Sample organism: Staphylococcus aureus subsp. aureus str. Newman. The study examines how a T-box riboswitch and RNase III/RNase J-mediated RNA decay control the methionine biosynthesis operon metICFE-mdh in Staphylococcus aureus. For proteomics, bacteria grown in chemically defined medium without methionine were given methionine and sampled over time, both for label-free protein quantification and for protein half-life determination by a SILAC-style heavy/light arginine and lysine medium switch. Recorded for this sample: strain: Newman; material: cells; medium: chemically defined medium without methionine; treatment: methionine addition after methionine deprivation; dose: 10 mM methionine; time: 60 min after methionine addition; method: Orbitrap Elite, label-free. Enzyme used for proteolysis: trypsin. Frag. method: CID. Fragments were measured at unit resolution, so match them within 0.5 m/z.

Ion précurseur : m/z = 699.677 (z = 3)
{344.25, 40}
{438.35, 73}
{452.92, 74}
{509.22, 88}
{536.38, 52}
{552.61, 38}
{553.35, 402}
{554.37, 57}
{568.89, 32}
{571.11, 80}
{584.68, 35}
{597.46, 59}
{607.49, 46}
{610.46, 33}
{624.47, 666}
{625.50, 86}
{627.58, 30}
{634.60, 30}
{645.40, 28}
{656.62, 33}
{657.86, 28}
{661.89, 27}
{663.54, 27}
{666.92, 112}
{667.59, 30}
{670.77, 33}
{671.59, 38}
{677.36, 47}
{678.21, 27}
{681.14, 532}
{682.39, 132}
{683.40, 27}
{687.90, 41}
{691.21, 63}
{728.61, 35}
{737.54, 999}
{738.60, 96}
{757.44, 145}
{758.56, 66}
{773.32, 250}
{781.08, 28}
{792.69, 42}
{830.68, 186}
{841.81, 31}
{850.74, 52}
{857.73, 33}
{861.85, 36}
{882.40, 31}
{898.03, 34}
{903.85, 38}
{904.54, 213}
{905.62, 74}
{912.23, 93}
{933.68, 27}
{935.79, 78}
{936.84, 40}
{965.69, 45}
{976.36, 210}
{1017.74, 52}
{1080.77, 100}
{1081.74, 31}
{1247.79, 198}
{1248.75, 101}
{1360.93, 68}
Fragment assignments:
| m/z | ion |
|---|---|
| 438.35 | y3 +YQK |
| 553.35 | y4 +D |
| 624.47 | y5 +A |
| 737.54 | y6 +I |
| 850.74 | y7 +I |
| 965.69 | y8 +D |
| 1080.77 | y9 +D |
| 597.46 | y10 2+ +L |
| 757.44 | b6 |
| 904.54 | b7 +F |
| 452.92 | b7 2+ |
| 1017.74 | b8 +L |
| 509.22 | b8 2+ |
| 1247.79 | b10 +DD |
| 681.14 | b11 2+ +I |
| 773.32 | b13 2+ +IA |
| 830.68 | b14 2+ +D |
| 912.23 | b15 2+ +Y |
| 976.36 | b16 2+ +Q |
| 536.38 | y4-NH3 |
| 625.50 | y5 isotope |
| 738.60 | y6 isotope |
| 758.56 | b6 isotope |
| 905.62 | b7 isotope |
| 1081.74 | y9 isotope |
| 1248.75 | b10 isotope |
Sequence: (cam)-REEVDAFLDDIIADYQK
Reliability: 0.45
Alternative assignments: REEVD(cam)AFLDDIIADYQK (confidence 0.05); RE(cam)EVDAFLDDIIADYQK (confidence 0.05); REE(cam)VDAFLDDIIADYQK (confidence 0.05)
These differ only in where the modification sits.
Measured neutral mass: 2096.009 Da